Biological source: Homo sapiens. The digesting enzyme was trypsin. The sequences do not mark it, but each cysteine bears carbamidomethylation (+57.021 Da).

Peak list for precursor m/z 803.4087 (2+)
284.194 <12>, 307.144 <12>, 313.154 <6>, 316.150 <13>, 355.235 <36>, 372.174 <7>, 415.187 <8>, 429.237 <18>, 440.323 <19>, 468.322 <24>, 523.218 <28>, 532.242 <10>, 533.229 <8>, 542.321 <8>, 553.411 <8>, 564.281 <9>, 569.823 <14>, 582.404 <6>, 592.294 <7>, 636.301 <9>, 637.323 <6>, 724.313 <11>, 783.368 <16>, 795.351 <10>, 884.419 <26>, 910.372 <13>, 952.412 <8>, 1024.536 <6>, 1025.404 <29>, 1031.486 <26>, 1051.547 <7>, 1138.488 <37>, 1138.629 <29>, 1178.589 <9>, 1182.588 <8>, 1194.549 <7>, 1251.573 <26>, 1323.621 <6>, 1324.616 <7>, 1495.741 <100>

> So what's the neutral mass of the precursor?
1604.803 Da = 2 × (m/z − 1.00728).

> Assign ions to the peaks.
564.281,y5
724.313,y6
795.351,y7
910.372,y8
1025.404,y9
1138.488,y10
1251.573,y11
284.194,b3
355.235,b4
468.322,b5
440.323,a5

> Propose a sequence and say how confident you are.
GIIAILDDACM[+15.9949]NVGK (confidence 0.99)